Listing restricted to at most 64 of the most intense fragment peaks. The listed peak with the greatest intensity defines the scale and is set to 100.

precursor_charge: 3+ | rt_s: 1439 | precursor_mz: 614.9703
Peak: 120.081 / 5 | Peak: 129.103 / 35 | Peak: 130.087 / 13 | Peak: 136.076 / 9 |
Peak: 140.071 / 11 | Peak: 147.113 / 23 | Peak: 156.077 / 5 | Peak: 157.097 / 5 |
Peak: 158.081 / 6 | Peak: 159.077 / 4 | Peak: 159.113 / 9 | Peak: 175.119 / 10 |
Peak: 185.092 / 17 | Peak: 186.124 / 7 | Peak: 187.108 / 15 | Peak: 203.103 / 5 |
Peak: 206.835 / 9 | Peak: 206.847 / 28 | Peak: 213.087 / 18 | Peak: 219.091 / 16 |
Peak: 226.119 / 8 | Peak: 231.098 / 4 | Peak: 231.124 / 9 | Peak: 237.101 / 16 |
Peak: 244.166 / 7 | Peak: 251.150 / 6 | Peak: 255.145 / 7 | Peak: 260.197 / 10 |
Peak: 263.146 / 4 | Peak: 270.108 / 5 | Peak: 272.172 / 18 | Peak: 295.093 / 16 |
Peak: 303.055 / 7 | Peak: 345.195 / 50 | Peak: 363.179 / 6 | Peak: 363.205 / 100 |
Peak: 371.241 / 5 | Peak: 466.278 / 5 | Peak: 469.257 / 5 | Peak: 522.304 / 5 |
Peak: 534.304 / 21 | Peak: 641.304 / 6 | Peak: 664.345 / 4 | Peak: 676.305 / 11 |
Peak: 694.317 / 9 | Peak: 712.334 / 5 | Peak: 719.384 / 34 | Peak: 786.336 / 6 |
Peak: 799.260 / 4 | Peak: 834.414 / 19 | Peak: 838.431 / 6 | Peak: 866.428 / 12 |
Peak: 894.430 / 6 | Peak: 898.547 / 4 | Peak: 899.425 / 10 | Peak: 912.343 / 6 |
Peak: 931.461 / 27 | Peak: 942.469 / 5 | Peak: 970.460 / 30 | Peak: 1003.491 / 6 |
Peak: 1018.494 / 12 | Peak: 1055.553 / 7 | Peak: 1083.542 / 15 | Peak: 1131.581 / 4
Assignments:
imm Y 136.076
y(1) 175.119
y(3)^2 186.124
a(2) 203.103
b(2)-H2O 213.087
b(2) 231.098
y(2)-NH3 255.145
int(PDG) 270.108
y(2) 272.172
y(3) 371.241
int(KHLS) 466.278
y(4) 534.304
b(6)-H2O 694.317
b(6) 712.334
y(6) 719.384
y(7) 834.414
b(8)-H2O 894.430
y(8) 931.461
y(9) 1018.494
y(10) 1131.581
Proposed peptides:
#1 ETTDKHLSPDGQYVPR (high, 99%)
Elemental formula: C79H123N23O28; Monoisotopic mass: 1841.8908 Da; Mass error: -0.9 ppm; Share of listed intensity explained: 28%; Cleavages seen: 10 of 15; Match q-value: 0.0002; Organism: Homo sapiens; Observed mass: 1841.889 Da; Termini: one end was not made by the enzyme

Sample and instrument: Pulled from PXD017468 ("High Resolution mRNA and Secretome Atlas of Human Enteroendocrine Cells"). This one is from Homo sapiens. Sample conditions: material: organoid conditioned medium; treatment: forskolin; dose: 10 µM; time: 24 h secretion after 5 days differentiation; extract: 10 kDa filtrate, endogenous peptides. Proteins were proteolysed with trypsin. Instrument: Q Exactive HF (fragmentation by HCD).